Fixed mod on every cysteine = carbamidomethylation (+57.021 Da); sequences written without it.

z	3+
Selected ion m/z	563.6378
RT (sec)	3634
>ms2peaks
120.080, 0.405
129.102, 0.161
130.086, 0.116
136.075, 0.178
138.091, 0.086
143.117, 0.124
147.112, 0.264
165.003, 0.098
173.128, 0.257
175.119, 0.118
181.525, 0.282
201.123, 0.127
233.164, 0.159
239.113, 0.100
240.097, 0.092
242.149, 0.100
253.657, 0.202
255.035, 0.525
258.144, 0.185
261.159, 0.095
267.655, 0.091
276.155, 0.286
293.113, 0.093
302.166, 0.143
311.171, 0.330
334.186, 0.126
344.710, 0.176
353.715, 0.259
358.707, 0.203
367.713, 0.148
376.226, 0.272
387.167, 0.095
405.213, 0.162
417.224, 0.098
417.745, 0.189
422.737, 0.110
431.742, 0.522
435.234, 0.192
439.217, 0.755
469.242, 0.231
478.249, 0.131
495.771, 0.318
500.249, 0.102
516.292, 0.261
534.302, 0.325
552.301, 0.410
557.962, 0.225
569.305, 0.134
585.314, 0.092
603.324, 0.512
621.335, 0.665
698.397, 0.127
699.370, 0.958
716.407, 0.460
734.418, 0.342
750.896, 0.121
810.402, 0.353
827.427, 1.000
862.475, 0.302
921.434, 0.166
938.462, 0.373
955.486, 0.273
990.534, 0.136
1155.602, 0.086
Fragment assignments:
y6+: 827.427
y5+: 699.370
y3+: 439.217
b6+: 621.335
b8++: 431.742
b6-H2O+: 603.324
b7-H2O+: 716.407
y4+: 552.301
imm. F: 120.080
y7-NH3+: 938.462
y6-NH3+: 810.402
b7+: 734.418
b6++: 311.171
b5+: 534.302
b9++: 495.771
b8+: 862.475
y2+: 276.155
y7+: 955.486
y1+: 147.112
b5-H2O+: 516.292
internal TV-CO: 173.128
y7-H2O++: 469.242
parent-NH3+++: 557.962
b7-H2O++: 358.707
b4+: 435.234
y2-H2O+: 258.144
imm. Y: 136.075
y6-H2O++: 405.213
y1-H2O+: 129.102
internal FI-CO: 233.164
b7++: 367.713
b6-H2O++: 302.166
b9+: 990.534
b10++: 569.305
y7++: 478.249
internal TV: 201.123
b3+: 334.186
y1-NH3+: 130.086
b8-H2O++: 422.737
internal HT: 239.113
internal LQ: 242.149
b4-H2O+: 417.224
internal FI: 261.159
internal YE: 293.113
b5++: 267.655
y9+: 1155.602
Putative peptide: PVHTVSLQQFIYEK 99%
Formula: C79H121N19O22
Mass error: -1.1 ppm
Matched intensity: 81%
Cleavages seen: 11 of 13
Organism: Homo sapiens
Neutral mass: 1687.892 Da
Cleavage: one end was not made by the enzyme
Order not shown by the fragments: P1-H3

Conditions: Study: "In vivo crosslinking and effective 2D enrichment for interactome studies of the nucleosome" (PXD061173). The sample under study is from Homo sapiens. Proteins were proteolysed with trypsin. Instrument used: Orbitrap Eclipse. Fragmentation used: HCD.